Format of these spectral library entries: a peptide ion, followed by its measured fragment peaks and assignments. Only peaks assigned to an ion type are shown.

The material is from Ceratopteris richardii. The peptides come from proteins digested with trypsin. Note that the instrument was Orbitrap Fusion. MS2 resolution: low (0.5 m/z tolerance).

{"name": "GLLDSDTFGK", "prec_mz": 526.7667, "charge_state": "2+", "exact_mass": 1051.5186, "x": [171.04,284.17,351.04,399.17,441.69,452.01,486.00,517.40,567.13,654.12,655.09,702.11,769.14,770.14,849.17,882.17,883.16], "int": [9,20,5,23,87,7,9,60,10,31,15,8,93,35,7,100,43], "annotation": ["b2","b3 or y5²⁺","y3","b4","y8²⁺","y4","b5","prec-H2O²⁺","y5","y6","y6+i","b7","y7","y7+i","b8","y8","y8+i"]}
ID confidence: 99%